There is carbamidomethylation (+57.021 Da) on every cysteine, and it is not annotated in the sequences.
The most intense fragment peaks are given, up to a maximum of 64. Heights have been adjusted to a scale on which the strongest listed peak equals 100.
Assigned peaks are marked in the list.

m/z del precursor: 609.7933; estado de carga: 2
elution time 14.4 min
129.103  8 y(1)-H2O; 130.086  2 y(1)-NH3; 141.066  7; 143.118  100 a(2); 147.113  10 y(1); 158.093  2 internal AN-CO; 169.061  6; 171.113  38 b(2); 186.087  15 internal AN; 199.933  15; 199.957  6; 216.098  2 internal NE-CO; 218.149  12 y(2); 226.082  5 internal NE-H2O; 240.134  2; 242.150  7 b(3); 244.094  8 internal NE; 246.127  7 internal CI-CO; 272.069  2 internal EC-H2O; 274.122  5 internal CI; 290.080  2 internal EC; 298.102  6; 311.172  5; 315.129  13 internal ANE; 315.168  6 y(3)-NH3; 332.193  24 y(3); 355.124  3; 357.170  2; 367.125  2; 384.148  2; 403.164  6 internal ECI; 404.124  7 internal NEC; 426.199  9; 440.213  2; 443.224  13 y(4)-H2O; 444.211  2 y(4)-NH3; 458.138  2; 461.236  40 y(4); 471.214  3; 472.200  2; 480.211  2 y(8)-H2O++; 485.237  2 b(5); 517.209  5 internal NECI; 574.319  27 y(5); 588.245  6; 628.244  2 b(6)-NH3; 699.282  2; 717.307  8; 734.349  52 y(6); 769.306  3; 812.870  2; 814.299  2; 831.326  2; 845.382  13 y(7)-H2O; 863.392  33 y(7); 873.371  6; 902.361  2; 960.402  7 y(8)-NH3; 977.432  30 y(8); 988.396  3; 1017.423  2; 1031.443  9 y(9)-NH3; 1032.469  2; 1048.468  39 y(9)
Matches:
- GIANECIENAK (0.99)
Precursor mass error: +0.8 ppm; Matched intensity: 83%; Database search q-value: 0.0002; Taxon: Apis mellifera; Observed mass: 1217.572 Da; Order not fixed by the main ion series: G1-I2

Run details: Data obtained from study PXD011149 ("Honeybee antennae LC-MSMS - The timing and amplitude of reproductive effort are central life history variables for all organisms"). Source species: Apis mellifera. Proteins were proteolysed with trypsin. Acquired on Q Exactive.